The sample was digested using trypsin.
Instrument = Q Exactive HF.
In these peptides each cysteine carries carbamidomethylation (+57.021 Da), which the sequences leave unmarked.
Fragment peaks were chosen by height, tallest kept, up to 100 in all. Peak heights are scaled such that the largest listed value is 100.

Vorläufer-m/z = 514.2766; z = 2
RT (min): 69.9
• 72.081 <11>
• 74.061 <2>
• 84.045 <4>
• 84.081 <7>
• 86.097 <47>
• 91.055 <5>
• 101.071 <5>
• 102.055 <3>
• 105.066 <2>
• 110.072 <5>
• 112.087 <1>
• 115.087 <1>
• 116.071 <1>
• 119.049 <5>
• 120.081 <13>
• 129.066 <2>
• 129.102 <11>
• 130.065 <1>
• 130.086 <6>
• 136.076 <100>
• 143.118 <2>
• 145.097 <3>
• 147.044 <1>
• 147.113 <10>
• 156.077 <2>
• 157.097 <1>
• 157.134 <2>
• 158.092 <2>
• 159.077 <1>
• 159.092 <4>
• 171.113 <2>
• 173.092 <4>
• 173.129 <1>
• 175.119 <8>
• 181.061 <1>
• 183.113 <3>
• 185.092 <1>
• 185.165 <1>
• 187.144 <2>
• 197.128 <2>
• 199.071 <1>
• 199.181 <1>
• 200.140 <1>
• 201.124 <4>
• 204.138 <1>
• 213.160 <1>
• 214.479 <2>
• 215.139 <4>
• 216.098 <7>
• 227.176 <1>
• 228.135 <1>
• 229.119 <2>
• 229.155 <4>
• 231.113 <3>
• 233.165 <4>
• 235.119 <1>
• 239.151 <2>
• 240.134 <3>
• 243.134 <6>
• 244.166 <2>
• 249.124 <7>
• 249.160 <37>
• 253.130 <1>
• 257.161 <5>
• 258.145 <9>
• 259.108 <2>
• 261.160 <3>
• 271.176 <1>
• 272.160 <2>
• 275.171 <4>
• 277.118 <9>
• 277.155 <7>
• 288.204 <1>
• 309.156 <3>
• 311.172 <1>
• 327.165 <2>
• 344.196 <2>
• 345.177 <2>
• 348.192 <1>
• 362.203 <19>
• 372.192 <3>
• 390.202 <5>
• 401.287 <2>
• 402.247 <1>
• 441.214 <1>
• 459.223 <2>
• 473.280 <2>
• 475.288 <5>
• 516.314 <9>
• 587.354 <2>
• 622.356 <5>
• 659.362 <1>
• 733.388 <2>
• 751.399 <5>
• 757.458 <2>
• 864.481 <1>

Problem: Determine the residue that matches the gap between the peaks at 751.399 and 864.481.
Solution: With a residue mass of 113.084, leucine or isoleucine (L/I) matches the gap of 113.082.

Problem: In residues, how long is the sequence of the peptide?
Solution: A total of 8 residues.

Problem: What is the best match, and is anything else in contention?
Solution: YLEFISQK (confidence 99%)

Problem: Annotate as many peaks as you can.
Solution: 147.113 [y1], 275.171 [y2], 362.203 [y3], 475.288 [y4], 622.356 [y5], 751.399 [y6], 864.481 [y7], 277.155 [b2], 129.102 [y1-18], 130.086 [y1-17], 257.161 [y2-18], 258.145 [y2-17], 344.196 [y3-18], 345.177 [y3-17], 733.388 [y6-18], 249.160 [a2], 173.129 [internal-IS-28], 183.113 [internal-IS-18], 201.124 [internal-IS], 215.139 [internal-LE-28], 216.098 [internal-SQ], 233.165 [internal-FI-28], 243.134 [internal-LE], 249.124 [internal-EF-28], 259.108 [internal-EF-18], 261.160 [internal-FI], 277.118 [internal-EF], 348.192 [internal-FIS], 372.192 [internal-LEF-18], 390.202 [internal-LEF], 84.045 [Imm-E-18], 84.081 [Imm-K-17], 86.097 [Imm-L/I], 101.071 [Imm-Q], 102.055 [Imm-E], 120.081 [Imm-F], 136.076 [Imm-Y]

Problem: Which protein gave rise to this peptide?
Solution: Cytosolic protein (CV021_02730, A0A7Z1N6A7), residues 41 to 48 (shared; other genes: 13).

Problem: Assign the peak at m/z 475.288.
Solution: Identity of m/z 475.288: y4 - the last 4 residues (ISQK), charge 1+.

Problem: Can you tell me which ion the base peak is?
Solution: m/z 136.076 is assigned as Imm-Y, that is, the immonium ion of tyrosine.